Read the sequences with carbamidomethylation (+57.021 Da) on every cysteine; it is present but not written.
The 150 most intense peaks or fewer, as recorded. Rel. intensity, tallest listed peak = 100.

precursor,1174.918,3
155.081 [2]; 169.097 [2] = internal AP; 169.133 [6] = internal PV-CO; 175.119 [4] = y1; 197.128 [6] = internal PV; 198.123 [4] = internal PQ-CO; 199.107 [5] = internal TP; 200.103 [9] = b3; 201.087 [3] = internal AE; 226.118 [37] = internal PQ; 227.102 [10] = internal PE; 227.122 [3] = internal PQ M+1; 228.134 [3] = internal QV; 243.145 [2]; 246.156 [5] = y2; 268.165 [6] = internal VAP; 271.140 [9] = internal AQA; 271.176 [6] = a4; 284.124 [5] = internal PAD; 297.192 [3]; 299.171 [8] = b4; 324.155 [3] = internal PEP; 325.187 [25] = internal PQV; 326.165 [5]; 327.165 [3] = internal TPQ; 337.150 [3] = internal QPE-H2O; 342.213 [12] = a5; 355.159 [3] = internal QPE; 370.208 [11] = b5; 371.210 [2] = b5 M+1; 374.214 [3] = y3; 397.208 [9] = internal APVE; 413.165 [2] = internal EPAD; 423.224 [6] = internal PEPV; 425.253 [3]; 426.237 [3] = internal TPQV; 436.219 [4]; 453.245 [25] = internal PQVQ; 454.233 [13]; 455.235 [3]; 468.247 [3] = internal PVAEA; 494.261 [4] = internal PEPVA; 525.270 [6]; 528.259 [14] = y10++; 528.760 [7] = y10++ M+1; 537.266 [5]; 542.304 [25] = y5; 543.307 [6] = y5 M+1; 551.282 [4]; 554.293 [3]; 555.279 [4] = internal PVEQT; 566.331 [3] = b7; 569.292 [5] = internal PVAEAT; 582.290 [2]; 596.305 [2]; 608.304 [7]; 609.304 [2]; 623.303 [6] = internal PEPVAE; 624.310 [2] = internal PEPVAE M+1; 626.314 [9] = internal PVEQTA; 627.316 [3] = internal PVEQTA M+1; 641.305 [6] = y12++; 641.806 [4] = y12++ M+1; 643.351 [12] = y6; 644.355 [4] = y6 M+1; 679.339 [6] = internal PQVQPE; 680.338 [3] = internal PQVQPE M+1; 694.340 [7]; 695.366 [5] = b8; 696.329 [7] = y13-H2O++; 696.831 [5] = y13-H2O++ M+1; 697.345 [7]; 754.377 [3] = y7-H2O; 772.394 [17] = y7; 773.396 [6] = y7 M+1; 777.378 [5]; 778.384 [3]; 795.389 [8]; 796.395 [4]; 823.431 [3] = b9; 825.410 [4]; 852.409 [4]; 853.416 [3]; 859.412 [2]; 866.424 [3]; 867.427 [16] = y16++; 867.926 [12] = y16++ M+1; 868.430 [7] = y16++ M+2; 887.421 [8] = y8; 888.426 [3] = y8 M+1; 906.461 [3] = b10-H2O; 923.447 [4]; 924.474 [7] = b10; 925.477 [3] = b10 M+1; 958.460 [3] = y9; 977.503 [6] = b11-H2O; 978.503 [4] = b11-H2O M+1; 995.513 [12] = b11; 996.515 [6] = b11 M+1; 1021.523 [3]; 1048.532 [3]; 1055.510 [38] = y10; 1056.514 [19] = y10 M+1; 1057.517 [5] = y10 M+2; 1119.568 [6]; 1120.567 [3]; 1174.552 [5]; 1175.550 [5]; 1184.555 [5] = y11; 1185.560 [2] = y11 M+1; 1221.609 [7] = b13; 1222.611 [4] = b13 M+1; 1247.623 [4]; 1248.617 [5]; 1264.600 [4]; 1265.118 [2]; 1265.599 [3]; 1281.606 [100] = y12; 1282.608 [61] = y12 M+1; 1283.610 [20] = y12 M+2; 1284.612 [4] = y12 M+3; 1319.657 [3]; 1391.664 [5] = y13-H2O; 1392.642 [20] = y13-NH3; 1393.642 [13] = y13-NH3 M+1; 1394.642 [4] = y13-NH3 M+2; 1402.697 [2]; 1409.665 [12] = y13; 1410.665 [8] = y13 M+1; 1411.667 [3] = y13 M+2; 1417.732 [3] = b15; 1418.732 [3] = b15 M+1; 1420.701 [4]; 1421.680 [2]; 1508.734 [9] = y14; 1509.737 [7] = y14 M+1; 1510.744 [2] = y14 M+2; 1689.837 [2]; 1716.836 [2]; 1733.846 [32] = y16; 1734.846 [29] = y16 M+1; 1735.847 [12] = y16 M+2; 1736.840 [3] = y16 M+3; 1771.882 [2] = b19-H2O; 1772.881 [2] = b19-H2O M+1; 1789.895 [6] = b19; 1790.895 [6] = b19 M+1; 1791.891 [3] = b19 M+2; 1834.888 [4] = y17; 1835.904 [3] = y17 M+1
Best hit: GAAVAPVEQTAPEPVAEATPQVQPEPADETPAQAR (prob. 0.99)
PTMs: none
Chemical formula: C151H240N42O55
Calculated monoisotopic mass: 3521.7274 Da
Cleavages seen: 25 of 34
From protein: Peptidoglycan binding domain protein (SPO1354, Q5LTQ9)
Residues: 174-208
Order not fixed by the main ion series: G1-A3, P6-V7, P12-E13, P14-V15, A16-A18, P20-Q21, P31-A32

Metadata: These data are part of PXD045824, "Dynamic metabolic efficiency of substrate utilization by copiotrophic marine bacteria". The study covers Alteromonas macleodii and Ruegeria pomeroyi DSS-3. Sample conditions: strain: DSS-3; material: cells; medium: glucose + acetate. Digestion of the proteins employed trypsin. The measurements were made on Orbitrap Fusion.